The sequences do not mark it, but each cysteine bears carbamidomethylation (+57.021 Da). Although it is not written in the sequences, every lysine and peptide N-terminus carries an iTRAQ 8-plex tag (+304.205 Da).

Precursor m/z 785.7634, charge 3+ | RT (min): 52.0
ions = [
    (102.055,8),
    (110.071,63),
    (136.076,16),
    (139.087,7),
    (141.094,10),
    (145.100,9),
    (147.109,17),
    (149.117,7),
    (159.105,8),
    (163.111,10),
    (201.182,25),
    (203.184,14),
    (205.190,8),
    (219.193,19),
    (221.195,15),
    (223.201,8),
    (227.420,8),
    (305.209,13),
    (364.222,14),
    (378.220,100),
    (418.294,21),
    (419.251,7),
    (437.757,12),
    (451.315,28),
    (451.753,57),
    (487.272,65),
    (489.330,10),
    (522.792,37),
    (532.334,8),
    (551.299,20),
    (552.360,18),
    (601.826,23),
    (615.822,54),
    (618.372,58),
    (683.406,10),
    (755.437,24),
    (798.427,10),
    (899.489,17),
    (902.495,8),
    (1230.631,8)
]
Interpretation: LAEHFAAGEIITDMTK (confidence 99%)
Share of listed intensity explained: 70%
Bond coverage: 13 of 15
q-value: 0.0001
Precursor neutral mass: 2354.268 Da
Explained peaks: b4++ at 378.220; b6++ at 487.272; Imm-H at 110.071; b3 at 618.372; b5++ at 451.753; b9++ at 615.822; b7++ at 522.792; y1 at 451.315; b4 at 755.437; b1 at 418.294; b8++ at 551.299; y2 at 552.360; whole tag at 305.209; y3 at 683.406; y4 at 798.427; b2 at 489.330; Imm-E at 102.055; b5 at 902.495; b9 at 1230.631

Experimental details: The sample under study is from Capra hircus. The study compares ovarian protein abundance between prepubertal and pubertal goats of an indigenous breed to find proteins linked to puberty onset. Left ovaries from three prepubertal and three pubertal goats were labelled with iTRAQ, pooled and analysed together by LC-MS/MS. Experimental condition: strain: Anhui white goat; material: ovary; itraq mix: prepubertal and pubertal ovaries. Proteolysis was carried out with trypsin. The mass spectrometer was Q Exactive HF.